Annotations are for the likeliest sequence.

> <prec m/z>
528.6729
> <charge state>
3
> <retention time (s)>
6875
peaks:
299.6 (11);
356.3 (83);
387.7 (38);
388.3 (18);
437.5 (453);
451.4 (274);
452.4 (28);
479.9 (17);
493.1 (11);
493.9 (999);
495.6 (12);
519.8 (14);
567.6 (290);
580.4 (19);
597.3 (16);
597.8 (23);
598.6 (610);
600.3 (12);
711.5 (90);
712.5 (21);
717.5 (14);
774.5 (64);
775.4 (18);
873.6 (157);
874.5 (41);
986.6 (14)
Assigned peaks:
- y1 +K[TMTpro], 451.4
- y2 +F, 598.6
- y3 +I, 711.5
- y3++, 356.3
- b4, 717.5
- b5 +G, 774.5
- b5++, 387.7
- b6 +V, 873.6
- b6++, 437.5
- b7++ +I, 493.9
- b8++ +F, 567.6
- y1 isotope, 452.4
- y3 isotope, 712.5
- b5 isotope, 775.4
- b6 isotope, 874.5
First choice: [TMTpro]-VEALGVIFK[TMTpro]
ID confidence: 99%
Could also be: none close
Mods: a TMTpro tag on the N-terminus and a TMTpro tag on K9; Molecular formula: C63[13C]14H128N12[15N]4O18; Monoisotopic mass: 1582.9944 Da; Precursor mass error: +1.6 ppm; Share of listed intensity explained: 95%; Backbone bonds with an ion: 5 of 8; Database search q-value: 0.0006; From protein: Cone cGMP-specific 3',5'-cyclic phosphodiesterase subunit alpha' (Pde6c, Q91ZQ1); Taxon: Mus musculus; Precursor neutral mass: 1582.997 Da; Order taken from the database: V1-L4

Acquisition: Taxon: Mus musculus. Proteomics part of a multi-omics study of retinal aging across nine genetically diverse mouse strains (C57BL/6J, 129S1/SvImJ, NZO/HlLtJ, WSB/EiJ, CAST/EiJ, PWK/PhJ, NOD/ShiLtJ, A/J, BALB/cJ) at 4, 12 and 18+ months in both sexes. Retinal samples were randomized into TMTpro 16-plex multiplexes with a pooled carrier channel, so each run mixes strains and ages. Sample details: material: retina; mixed conditions: nine mouse strains at 4, 12 and 18 months, both sexes, plus pooled carrier channel. The digest was prepared with trypsin. Note that the data were acquired on Orbitrap Eclipse with CID fragmentation. The fragment scans are low resolution (about ±0.5 m/z).